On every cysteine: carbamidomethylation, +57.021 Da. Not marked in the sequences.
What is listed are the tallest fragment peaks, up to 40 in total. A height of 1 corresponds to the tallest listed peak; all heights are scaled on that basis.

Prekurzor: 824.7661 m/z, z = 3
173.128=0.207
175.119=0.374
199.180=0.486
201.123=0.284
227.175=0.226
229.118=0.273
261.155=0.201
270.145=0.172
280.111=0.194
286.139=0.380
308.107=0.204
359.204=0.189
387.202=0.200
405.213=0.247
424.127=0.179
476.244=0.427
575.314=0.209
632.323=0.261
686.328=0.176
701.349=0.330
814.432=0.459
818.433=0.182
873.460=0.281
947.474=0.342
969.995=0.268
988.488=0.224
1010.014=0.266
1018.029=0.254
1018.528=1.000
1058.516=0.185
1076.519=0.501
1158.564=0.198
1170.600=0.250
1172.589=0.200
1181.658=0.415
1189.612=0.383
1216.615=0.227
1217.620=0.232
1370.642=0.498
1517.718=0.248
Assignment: [Acetyl]-SSVKEQLIENLIEEDKVSQNK
Match probability: 0.98
PTMs: acetylation on the N-terminus | Theoretical neutral mass: 2471.2755 Da | Error: +0.4 ppm | Bond coverage: 10 of 20 | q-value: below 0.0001
Assignments:
261.16  y2
476.24  y4
575.31  y5
818.43  y7
947.47  y8
1076.52  y9
1189.61  y10
701.35  b6
814.43  b7
1170.60  b10
1058.52  y9-H2O
1172.59  y10-NH3

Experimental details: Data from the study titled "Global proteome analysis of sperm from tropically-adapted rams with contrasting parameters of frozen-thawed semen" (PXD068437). Biological source: Ovis aries. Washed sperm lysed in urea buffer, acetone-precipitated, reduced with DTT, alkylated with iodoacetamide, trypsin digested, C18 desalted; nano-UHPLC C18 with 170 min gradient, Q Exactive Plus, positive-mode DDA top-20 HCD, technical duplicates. Recorded for this sample: strain: hair sheep. Peptides were generated by digestion with trypsin. Instrument used: Q Exactive Plus.